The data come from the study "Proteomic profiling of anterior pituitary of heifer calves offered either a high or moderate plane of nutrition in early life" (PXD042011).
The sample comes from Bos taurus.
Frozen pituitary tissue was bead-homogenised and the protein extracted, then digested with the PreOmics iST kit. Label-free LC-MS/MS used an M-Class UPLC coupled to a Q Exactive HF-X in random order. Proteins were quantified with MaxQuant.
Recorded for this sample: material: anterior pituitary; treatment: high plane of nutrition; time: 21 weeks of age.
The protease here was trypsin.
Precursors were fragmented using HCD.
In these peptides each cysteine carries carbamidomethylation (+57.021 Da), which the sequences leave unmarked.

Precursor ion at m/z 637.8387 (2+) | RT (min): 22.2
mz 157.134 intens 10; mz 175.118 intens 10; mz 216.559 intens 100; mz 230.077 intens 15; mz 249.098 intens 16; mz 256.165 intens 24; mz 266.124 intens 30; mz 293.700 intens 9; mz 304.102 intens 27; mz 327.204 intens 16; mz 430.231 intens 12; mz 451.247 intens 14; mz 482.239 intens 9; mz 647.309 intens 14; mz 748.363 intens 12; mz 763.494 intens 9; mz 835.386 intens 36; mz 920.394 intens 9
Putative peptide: LAAALSTGQESAR, probability 0.99
PTMs: none; Formula: C52H91N17O20; Monoisotopic mass: 1273.6626 Da; Error: +0.2 ppm; Explained intensity: 33%; Bond coverage: 6 of 12; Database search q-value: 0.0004; Order not fixed by the main ion series: L1-A3, G8-A12
What each peak is: 157.134 a2, 175.118 y1, 256.165 b3, 327.204 b4, 647.309 y6, 748.363 y7, 835.386 y8